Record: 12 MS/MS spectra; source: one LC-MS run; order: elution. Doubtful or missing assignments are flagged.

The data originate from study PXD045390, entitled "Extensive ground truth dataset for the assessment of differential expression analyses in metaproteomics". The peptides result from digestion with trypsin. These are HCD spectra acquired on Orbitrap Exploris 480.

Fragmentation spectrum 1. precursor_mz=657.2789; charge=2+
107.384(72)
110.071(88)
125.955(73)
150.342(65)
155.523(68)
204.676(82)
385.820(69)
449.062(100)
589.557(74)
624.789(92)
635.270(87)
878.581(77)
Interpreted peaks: no ion series assigned
Top hit: unidentified

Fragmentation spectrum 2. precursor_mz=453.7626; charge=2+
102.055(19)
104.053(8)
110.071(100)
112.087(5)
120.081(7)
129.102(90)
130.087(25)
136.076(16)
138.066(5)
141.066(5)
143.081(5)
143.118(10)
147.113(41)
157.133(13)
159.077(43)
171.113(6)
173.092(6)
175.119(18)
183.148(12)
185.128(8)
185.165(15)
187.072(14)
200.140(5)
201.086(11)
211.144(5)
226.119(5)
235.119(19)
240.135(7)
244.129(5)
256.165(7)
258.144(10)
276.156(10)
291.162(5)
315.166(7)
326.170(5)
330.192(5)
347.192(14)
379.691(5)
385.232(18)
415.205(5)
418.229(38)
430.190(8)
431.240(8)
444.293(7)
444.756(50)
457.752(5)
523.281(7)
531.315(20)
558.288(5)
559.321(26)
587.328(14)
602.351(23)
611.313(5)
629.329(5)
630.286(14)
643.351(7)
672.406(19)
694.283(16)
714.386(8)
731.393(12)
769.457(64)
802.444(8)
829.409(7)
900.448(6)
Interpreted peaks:
y1 +R: 175.119
y4 +VVA: 444.293
y5 +D: 559.321
y6 +I: 672.406
y7 +P: 769.457
y7^2+: 385.232
b2 +HP: 235.119
b3-H2O: 330.192
b6-H2O: 643.351
prec-H2O^2+: 444.756
internal-PID: 326.170
immonium H: 110.071
immonium R-NH3: 112.087
Top hit: HPIDVVAR 85%
Mods: none | Molecular formula: C40H67N13O11 | Theoretical neutral mass: 905.5083 Da
Likely interfering peptide: DAKDKAEALAAEK (3+, m/z 453.91): y1 147.113, b2 187.072, y2 276.156, b3 315.166, y3 347.192, y4 418.229, y5 531.315, b5 558.288, y6 602.351, b6 629.329, y7 731.393, b8 829.409

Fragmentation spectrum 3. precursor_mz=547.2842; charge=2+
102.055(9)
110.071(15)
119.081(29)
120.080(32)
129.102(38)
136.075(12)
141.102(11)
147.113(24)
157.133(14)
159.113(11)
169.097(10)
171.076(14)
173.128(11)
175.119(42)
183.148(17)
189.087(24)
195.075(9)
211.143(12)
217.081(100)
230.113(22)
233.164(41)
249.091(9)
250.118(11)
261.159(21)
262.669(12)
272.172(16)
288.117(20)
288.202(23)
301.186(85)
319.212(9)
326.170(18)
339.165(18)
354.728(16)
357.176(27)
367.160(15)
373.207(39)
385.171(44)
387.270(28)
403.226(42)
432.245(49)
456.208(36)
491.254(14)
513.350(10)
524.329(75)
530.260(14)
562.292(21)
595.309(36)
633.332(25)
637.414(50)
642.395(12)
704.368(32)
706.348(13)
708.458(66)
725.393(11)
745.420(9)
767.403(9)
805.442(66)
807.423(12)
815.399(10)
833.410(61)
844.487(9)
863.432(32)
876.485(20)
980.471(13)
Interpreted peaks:
y1 +R: 175.119
y5: 491.254
y6 +A: 562.292
y7 +A: 633.332
y8 +A: 704.368
y9 +E: 833.410
y10 +F: 980.471
b2 +IF: 261.159
y9-H2O: 815.399
a2: 233.164
immonium E: 102.055
immonium F: 120.080
Top hit: IFEAAAATGSR 98%
Mods: none | Molecular formula: C47H76N14O16 | Theoretical neutral mass: 1092.5564 Da
Likely interfering peptide: TDAPIYPSTK (2+, m/z 546.78): y1 147.113, b2 217.081, b3 288.117, b4 385.171, y4 432.245, y5 595.309, y7 805.442, y8 876.485

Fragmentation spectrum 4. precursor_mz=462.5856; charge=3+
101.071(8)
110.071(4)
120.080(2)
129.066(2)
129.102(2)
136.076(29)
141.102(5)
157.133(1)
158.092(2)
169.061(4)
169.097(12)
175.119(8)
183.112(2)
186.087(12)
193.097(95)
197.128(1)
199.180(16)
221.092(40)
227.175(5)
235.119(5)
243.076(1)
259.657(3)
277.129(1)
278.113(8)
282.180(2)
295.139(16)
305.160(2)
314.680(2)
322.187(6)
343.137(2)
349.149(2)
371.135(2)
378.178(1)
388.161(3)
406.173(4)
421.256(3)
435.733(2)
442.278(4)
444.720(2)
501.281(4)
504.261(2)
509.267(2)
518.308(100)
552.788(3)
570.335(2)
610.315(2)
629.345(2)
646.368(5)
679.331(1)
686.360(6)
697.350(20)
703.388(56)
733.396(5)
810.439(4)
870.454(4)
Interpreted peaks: no ion series assigned
Top hit: no peptide assigned
Seems to contain ions of: GYGQPVFR (2+, m/z 462.24): y1 175.119, b2 221.092, b3 278.113, y2 322.187, b4 406.173, y3 421.256, y4 518.308, y5 646.368, y6 703.388

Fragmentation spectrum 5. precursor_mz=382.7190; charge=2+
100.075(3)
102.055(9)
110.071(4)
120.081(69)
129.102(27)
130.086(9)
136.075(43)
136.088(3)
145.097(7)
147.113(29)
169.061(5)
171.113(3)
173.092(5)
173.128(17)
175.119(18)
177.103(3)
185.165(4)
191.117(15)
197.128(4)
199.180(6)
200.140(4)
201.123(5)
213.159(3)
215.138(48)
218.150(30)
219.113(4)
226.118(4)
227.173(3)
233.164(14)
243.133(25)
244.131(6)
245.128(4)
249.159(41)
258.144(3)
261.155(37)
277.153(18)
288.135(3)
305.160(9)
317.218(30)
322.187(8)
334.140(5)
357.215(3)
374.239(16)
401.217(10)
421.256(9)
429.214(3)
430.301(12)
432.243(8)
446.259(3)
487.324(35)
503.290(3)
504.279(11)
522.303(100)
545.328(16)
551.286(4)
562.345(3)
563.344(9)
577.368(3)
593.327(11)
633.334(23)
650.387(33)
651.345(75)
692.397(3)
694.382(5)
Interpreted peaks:
y1 +K: 147.113
y2 +A: 218.150
y3 +V: 317.218
y4 +I: 430.301
y5 +F: 577.368
b3 +EGF: 334.140
y1-H2O: 129.102
y1-NH3: 130.086
y2-H2O: 200.140
y2-NH3: 201.123
b2-H2O: 169.061
b4-H2O: 429.214
a1: 102.055
immonium F: 120.081
Top hit: EGFIVAK at M+1 85%
Mods: none | Molecular formula: C36H58N8O10 | Theoretical neutral mass: 762.4276 Da

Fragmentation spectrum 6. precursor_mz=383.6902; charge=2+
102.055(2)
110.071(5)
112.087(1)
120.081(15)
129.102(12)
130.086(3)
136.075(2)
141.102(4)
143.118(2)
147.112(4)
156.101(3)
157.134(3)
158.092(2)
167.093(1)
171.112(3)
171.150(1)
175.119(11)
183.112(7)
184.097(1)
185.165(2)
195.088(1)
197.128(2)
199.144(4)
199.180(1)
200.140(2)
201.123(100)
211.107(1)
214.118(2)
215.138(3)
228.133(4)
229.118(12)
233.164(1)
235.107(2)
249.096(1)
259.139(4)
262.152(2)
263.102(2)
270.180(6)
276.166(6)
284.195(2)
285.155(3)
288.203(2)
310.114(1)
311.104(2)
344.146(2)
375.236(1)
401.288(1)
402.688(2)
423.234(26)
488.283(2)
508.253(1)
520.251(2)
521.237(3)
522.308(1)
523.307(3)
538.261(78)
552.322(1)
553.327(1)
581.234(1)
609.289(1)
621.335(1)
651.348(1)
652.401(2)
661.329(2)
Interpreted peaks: no ion series assigned
Top hit: no confident match

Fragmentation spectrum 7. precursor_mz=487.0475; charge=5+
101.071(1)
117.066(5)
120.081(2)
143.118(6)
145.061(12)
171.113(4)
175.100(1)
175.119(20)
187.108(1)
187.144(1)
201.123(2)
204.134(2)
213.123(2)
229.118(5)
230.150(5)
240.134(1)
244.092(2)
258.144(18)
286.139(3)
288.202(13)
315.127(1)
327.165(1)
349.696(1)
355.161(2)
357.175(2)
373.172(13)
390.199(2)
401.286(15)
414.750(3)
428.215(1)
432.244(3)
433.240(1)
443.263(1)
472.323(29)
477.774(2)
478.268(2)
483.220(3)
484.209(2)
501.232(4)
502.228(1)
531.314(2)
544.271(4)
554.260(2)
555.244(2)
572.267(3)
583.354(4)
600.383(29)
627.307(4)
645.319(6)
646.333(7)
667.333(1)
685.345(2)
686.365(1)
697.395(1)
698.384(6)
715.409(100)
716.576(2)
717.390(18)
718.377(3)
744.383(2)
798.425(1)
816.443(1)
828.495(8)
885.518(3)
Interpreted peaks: no ion series assigned
Top hit: no reliable match
Seems to contain ions of: SGIDQALIR (2+, m/z 486.78): b2 145.061, y1 175.119, b3 258.144, y2 288.202, b4 373.172, y3 401.286, y4 472.323, b5 501.232, b6 572.267, y5 600.383, y6 715.409, y7 828.495, y8 885.518

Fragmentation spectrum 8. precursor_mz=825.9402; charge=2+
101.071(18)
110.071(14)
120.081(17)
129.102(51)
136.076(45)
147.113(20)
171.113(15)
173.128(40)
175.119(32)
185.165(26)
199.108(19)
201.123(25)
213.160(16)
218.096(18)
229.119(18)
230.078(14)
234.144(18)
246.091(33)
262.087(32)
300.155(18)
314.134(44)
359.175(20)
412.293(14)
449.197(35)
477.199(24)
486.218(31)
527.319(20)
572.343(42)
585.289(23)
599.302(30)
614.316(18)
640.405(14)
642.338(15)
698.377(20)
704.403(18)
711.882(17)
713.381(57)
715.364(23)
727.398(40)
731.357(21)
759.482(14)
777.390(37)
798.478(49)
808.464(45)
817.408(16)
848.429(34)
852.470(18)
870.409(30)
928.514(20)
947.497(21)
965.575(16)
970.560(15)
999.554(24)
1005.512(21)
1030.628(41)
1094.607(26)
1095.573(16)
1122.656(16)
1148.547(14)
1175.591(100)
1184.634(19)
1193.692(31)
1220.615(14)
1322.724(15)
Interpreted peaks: no ion series assigned
Top hit: no reliable match

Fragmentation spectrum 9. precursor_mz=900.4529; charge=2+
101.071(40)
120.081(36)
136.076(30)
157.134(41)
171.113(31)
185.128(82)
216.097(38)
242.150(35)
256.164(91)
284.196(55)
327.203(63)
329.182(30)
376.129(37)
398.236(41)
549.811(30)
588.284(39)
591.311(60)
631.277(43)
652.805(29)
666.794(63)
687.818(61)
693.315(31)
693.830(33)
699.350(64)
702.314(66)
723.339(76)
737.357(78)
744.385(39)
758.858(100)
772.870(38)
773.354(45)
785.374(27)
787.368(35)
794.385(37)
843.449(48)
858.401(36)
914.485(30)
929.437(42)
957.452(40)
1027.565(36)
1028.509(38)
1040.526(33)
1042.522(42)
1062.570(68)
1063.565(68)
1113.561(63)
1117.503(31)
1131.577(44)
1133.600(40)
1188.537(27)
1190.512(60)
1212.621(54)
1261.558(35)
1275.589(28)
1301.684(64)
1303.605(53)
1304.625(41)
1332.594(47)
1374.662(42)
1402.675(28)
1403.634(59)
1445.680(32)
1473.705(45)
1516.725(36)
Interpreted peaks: no ion series assigned
Top hit: unassigned

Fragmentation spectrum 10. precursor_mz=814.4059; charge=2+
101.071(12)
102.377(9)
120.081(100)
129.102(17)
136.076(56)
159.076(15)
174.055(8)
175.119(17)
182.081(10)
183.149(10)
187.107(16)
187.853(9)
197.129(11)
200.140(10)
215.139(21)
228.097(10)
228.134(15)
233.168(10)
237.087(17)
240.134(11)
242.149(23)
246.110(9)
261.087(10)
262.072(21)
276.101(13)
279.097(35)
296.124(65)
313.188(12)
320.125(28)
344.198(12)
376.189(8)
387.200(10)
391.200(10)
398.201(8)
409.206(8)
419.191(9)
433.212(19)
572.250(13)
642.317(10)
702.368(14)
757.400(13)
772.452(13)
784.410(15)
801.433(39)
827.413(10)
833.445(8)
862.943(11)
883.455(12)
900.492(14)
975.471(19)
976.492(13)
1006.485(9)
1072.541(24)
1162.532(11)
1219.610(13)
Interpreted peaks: no ion series assigned
Top hit: unassigned

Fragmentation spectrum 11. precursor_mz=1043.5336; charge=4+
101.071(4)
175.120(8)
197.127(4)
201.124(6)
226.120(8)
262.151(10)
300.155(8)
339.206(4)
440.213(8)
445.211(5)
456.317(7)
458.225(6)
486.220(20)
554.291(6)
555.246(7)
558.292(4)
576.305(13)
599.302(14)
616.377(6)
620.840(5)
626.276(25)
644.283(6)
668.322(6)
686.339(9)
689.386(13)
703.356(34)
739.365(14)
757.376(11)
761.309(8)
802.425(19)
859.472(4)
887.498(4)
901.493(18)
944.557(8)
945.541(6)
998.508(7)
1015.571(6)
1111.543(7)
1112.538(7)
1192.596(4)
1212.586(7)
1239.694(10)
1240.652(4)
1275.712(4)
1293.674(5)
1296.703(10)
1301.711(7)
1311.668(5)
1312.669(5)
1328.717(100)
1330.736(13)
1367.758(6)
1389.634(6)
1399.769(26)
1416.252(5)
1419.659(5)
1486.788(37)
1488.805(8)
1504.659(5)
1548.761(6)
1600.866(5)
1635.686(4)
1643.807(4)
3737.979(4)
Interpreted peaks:
y1 +R: 175.120
y6: 703.356
y7 +V: 802.425
y8 +V: 901.493
y11 +PQL: 1239.694
y12 +G: 1296.703
y13 +A: 1367.758
b3 +EIG: 300.155
b5 +YL: 576.305
b6 +L: 689.386
b14: 1548.761
b4-H2O: 445.211
b5-H2O: 558.292
internal-AGP: 226.120
internal-PQL: 339.206
immonium Q: 101.071
Top hit: EIGYLLPEGSDFQVSTENVDPEIASIAGPQLVVPVM(ox)NAR 55% / EIGYLLPEGSDFQVSTQNVDPEIASIAGPQLVVPVM(ox)NAR at M+1 30%
Likely interfering peptide: DLADALSAPTDAGSLAQLLSR (2+, m/z 1043.04): y2 262.151, b5 486.220, b6 599.302, y5 616.377, b7 686.339, b8 757.376, y9 944.557, y13 1328.717, y15 1486.788

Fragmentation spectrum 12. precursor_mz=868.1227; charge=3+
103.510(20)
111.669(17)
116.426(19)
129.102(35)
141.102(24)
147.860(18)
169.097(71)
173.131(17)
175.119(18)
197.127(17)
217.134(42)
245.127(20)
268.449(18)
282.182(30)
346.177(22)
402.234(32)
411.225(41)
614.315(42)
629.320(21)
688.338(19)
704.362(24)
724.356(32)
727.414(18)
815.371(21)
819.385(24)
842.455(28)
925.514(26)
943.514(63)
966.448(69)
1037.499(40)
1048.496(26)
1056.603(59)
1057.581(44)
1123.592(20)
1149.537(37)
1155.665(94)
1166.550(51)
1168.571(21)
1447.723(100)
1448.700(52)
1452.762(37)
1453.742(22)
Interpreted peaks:
y7: 704.362
y8 +D: 819.385
y9 +F: 966.448
y10 +A: 1037.499
y11 +E: 1166.550
y14 +PAI: 1447.723
y14^2+: 724.356
b8: 842.455
b9 +T: 943.514
b10 +L: 1056.603
b11 +V: 1155.665
b9-H2O: 925.514
a2: 129.102
internal-PA-CO: 141.102
internal-PA: 169.097
internal-VP: 197.127
internal-PAI: 282.182
internal-PAIE: 411.225
Top hit: VGDKTLLDTLVPAIEAFDLANSDGK 90%
Mods: none | Molecular formula: C115H188N28O40 | Theoretical neutral mass: 2601.3538 Da